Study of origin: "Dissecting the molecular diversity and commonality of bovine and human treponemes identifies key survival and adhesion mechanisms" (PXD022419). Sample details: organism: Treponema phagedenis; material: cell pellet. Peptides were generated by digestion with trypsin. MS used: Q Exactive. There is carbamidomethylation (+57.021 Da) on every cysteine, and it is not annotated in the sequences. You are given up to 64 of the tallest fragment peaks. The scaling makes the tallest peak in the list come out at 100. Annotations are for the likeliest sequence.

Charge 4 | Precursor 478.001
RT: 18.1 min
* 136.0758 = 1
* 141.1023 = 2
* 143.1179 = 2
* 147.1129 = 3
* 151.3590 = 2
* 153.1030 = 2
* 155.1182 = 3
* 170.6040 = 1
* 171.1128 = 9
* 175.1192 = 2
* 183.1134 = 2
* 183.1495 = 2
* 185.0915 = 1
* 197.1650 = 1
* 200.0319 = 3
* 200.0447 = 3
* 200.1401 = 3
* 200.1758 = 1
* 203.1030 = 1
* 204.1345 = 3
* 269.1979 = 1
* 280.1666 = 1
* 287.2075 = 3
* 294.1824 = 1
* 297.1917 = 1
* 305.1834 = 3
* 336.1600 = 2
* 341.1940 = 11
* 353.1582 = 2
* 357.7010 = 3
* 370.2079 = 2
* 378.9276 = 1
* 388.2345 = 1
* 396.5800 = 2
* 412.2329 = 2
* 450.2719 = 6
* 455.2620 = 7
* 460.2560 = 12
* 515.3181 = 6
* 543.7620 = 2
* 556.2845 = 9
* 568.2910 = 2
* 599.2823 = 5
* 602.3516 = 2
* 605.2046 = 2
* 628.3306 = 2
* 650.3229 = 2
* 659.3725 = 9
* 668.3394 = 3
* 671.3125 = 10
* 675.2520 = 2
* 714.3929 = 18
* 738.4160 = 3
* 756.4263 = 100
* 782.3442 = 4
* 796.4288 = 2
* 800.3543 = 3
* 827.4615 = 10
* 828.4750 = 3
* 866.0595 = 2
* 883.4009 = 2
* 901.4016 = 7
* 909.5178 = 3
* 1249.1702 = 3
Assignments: y1 147.1129, y2 204.1345, y3 341.1940, y4 412.2329, y6 556.2845, y7 671.3125, y7(2+) 336.1600, y8 800.3543, y9 901.4016, b7(2+) 370.2079, b8(3+) 280.1666, b9 909.5178, b9(2+) 455.2620, y8-H2O 782.3442, internal GSAH 353.1582
Best hit: IKTGHTTVAVTEDGSAHGK 0.99
Elemental formula: C80H133N25O29
Monoisotopic mass: 1907.9701 Da
Bonds covered: 11 of 18
Neutral mass: 1907.975 Da
Order taken from the database: I1-T7, G14-S15
Another precursor seems to contribute: KAPGSPITGK, charge 2, m/z 478.28; its peaks: b2 200.1401, b3 297.1917, y3 305.1834, y5 515.3181, y6 602.3516, y7 659.3725, y8 756.4263, y9 827.4615